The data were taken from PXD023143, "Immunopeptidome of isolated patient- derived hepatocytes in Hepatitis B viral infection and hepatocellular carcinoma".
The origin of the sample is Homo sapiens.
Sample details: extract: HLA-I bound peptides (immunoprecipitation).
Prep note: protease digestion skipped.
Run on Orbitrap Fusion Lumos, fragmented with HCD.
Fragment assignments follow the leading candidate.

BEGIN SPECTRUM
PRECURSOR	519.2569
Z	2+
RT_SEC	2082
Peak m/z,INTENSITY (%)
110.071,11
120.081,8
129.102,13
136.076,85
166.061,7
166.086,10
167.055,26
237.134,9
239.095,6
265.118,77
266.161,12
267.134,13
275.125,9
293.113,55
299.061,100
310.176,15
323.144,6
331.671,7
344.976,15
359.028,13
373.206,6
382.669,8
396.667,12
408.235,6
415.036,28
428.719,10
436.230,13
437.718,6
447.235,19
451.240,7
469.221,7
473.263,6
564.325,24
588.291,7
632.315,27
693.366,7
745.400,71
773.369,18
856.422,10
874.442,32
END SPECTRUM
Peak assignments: 310.176: y(2)+ +KY, 447.235: y(3)+ +H, 632.315: y(5)+ +NA, 745.400: y(6)+ +I, 373.206: y(6)++, 874.442: y(7)+ +E, 293.113: b(2)+ +YE, 428.719: b(7)++, 265.118: a(2)+, 266.161: int HK, 323.144: int NAH, 436.230: int INAH, 451.240: int NAHK, 110.071: immonium H, 136.076: immonium Y
Peptide: YEINAHKY
P(correct): 99%
Modified residues: none
Chemical formula: C48H68N12O14
Calculated mass: 1036.4978 Da
Share of listed intensity explained: 54%
Bond coverage: 6 of 7
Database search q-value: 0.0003
Observed mass: 1036.499 Da
Stretches of unproven order: N4-A5